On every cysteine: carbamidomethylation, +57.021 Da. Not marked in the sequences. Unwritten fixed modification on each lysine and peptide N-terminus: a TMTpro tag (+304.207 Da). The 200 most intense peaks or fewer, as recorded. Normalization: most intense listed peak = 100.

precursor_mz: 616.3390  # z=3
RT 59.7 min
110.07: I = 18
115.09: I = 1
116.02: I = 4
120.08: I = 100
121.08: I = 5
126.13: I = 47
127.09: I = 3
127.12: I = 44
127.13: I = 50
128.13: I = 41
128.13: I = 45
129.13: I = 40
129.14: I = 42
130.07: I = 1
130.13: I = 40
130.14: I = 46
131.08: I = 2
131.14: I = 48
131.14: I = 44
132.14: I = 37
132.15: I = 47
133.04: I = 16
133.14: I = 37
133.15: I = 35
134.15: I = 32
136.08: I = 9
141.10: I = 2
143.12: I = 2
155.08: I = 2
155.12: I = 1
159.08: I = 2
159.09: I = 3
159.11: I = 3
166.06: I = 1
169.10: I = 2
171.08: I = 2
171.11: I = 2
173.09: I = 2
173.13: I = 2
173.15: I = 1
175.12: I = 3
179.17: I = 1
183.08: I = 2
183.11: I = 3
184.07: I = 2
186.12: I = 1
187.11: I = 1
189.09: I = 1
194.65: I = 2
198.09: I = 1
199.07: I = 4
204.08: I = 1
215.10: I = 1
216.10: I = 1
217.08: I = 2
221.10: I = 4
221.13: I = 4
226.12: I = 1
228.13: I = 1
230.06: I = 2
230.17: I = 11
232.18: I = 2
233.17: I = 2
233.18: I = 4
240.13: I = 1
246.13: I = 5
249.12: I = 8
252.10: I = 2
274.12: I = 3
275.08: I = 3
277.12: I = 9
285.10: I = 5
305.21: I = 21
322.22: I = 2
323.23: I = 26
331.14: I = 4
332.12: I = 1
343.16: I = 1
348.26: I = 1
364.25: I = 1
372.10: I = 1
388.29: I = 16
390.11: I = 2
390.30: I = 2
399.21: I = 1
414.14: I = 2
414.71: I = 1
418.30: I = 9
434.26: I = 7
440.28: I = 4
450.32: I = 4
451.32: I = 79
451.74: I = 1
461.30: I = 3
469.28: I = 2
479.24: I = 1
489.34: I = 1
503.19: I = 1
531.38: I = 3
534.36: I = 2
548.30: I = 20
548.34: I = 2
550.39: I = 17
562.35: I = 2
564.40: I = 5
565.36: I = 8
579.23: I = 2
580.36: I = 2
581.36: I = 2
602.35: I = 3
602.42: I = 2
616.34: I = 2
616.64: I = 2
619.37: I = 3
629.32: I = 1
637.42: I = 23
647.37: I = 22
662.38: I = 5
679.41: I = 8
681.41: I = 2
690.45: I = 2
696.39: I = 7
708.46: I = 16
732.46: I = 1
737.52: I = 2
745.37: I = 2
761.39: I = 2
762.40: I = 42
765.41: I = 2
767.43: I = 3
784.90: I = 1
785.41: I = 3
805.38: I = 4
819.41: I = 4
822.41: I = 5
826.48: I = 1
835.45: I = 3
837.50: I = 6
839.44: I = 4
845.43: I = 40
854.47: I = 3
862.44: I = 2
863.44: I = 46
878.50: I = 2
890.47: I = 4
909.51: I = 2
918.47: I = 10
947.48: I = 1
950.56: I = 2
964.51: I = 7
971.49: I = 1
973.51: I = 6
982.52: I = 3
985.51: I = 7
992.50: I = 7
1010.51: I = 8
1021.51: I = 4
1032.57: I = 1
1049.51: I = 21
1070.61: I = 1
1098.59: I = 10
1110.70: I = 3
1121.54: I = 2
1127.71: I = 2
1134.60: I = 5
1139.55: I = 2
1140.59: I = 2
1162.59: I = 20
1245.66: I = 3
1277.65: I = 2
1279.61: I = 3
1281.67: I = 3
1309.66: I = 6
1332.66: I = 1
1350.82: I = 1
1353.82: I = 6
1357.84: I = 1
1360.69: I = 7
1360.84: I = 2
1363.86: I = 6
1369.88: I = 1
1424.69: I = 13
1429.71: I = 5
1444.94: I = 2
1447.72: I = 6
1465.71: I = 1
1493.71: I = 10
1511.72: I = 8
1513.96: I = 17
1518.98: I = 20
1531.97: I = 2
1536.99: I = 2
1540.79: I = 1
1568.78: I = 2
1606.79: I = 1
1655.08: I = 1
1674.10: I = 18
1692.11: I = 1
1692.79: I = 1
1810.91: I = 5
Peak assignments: 451.32 = y1 +K; 550.39 = y2 +V; 637.42 = y3 +S; 708.46 = y4 +A; 837.50 = y5 +E; 434.26 = b1 +E; 548.30 = b2 +N; 647.37 = b3 +V; 762.40 = b4 +D; 863.44 = b5 +T; 1010.51 = b6 +F; 1139.55 = b7 +E; 690.45 = y4-H2O; 745.37 = b4-NH3; 845.43 = b5-H2O; 992.50 = b6-H2O; 1121.54 = b7-H2O; 1279.61 = b9-H2O; 619.37 = a3; 835.45 = a5; 982.52 = a6; 616.34 = parent(3+); 131.08 = int AS-CO; 159.08 = int AS; 159.11 = int SV-CO; 169.10 = int SV-H2O; 187.11 = int SV; 189.09 = int DT-CO; 199.07 = int DT-H2O; 215.10 = int VD; 217.08 = int DT; 221.13 = int TF-CO; 249.12 = int TF; 277.12 = int FE; 120.08 = Imm-F; 305.21 = whole tag; 126.13 = reporter; 127.12 = reporter; 127.13 = reporter; 128.13 = reporter; 128.13 = reporter; 129.13 = reporter; 129.14 = reporter; 130.13 = reporter; 130.14 = reporter; 131.14 = reporter; 131.14 = reporter; 132.14 = reporter; 132.15 = reporter; 133.14 = reporter; 133.15 = reporter; 134.15 = reporter; 121.08 = Imm-F isotope
Top hit: ENVDTFEASVK
Confidence: secure
Other contenders: none close
Elemental formula: C69[13C]14H133N15[15N]4O27; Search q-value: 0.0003; Measured neutral mass: 1845.995 Da; Residues whose order the peaks leave open: none

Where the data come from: Organism: Rattus norvegicus. Recorded for this sample: material: hippocampus; time: young adult (8 weeks old at start); tmt mix: ethanol gavage and water gavage rats; fraction: 17. Proteins were cut into peptides with trypsin. What were the spectra measured on? Q Exactive HF.